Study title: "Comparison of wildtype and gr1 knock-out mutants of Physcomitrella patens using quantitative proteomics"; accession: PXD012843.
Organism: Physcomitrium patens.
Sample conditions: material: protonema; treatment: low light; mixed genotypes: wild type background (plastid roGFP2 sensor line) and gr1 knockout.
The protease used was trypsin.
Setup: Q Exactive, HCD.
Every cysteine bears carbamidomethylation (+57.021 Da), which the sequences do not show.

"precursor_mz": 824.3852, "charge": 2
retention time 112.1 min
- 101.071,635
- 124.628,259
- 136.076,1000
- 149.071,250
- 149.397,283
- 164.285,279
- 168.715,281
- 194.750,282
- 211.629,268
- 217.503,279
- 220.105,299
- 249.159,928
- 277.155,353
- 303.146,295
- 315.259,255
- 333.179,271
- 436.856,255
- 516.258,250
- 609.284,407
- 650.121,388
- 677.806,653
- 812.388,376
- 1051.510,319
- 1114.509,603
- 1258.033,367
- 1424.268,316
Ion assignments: y3 +GEK 333.179, y5 +FE 609.284, y10 1114.509, b2 +LY 277.155, y12-NH3^2+ 677.806, a2 249.159, Imm-Q 101.071, Imm-Y 136.076
Top candidate: LYQEGSM[+15.9949]LTFEGEK (prob. 70%)
Observed mass: 1646.756 Da